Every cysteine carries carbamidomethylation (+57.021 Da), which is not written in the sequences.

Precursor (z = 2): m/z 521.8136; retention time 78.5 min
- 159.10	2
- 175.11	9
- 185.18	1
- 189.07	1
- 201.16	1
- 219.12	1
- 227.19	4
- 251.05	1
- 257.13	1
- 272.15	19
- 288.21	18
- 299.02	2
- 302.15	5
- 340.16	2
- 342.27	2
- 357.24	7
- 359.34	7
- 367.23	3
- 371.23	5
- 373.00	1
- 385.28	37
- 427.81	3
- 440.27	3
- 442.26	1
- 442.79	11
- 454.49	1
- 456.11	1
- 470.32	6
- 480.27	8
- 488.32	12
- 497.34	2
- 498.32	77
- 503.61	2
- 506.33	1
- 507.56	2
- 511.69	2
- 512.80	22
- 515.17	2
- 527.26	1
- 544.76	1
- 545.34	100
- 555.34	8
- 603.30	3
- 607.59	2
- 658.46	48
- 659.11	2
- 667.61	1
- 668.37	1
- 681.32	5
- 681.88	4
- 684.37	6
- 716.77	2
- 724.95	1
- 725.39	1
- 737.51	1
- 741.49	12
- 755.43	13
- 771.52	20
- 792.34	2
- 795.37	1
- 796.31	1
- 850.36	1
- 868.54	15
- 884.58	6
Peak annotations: y1 (175.11), y2 (288.21), y3 (359.34), y4 (488.32), y5 (545.34), y6 (658.46), y7 (771.52), y8 (884.58), y8++ (442.79), b2 (159.10), b3 (272.15), b4 (385.28), b5 (498.32), b6 (555.34), b7 (684.37), b8 (755.43), b9 (868.54), b4-H2O (367.23), b5-H2O (480.27), a4 (357.24), prec-H2O++ (512.80)
Sequences that fit:
1. SALLIGEAIR	0.99
Theoretical neutral mass: 1041.6182 Da | Matched intensity: 82% | Cleavages seen: 8 of 9 | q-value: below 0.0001 | Protein match: Prohibitin (AB1Y20_017888, A0AB34JQD7) | Position in protein: 241-250 | Organism: Prymnesium parvum | Order not fixed by the main ion series: S1-A2

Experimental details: The biological source of the sample is Prymnesium parvum. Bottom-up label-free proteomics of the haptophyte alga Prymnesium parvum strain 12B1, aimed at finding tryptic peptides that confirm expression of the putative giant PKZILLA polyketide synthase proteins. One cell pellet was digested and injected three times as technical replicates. The sample: strain: 12B1; material: lyophilized cell pellet; extract: tryptic peptides (urea/SDS lysate). The proteins underwent trypsin digestion. The peptide ions were fragmented by CID; the mass spectrometer was Orbitrap Fusion. Fragment masses are of low resolution, good to about 0.5 m/z.